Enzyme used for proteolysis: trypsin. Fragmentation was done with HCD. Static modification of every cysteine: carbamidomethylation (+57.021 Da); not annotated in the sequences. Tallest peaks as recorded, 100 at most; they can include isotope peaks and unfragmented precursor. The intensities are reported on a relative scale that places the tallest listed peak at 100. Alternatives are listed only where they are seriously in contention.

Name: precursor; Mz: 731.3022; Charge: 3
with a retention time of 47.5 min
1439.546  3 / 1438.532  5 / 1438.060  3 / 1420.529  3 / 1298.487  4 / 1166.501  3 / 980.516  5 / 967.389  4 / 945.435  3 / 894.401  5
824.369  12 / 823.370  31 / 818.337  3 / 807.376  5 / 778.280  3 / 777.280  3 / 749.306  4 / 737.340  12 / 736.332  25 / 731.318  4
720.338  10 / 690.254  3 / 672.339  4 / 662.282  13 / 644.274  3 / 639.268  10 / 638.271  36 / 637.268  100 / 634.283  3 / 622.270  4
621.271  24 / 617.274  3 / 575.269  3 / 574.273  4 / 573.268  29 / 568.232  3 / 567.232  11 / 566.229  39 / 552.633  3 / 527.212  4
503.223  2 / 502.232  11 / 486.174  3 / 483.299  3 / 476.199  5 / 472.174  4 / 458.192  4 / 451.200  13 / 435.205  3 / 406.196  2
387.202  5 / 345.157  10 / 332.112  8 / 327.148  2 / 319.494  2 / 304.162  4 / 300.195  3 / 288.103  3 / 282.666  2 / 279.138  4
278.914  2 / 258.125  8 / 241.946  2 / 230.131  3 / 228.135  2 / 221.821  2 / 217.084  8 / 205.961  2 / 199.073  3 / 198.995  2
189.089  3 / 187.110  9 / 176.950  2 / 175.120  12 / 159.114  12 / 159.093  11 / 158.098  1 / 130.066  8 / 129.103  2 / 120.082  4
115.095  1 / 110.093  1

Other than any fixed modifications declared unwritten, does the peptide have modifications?
Yes. What should be reported: oxidation on M17.

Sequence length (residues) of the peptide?
A total of 19 residues.

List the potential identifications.
- WASMWSSMSEDASVADM(+15.99)ER: 0.98

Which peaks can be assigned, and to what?
- 175.120: y1
- 304.162: y2
- 451.200: y3
- 566.229: y4
- 637.268: y5
- 736.332: y6
- 823.370: y7
- 894.401: y8
- 258.125: b2
- 345.157: b3
- 476.199: b4
- 662.282: b5
- 749.306: b6
- 967.389: b8
- 1298.487: b11
- 387.202: y3-CH4SO
- 502.232: y4-CH4SO
- 573.268: y5-CH4SO
- 672.339: y6-CH4SO
- 945.435: y9-CH4SO
- 327.148: b3-H2O
- 458.192: b4-H2O
- 644.274: b5-H2O
- 818.337: b7-H2O
- 1438.532: b13-H2O
- 230.131: a2
- 634.283: a5
- 159.114: internal SV-CO
- 187.110: internal SV
- 189.089: internal SE-CO
- 199.073: internal SE-H2O
- 217.084: internal SE
- 332.112: internal SED
- 159.093: imm W
- 567.232: y4 13C
- 568.232: y4 13C2
- 574.273: y5-CH4SO 13C
- 638.271: y5 13C
- 737.340: y6 13C
- 824.369: y7 13C
- 1439.546: b13-H2O 13C

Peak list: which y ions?
y1, y2, y3, y4, y5, y6, y7 and y8.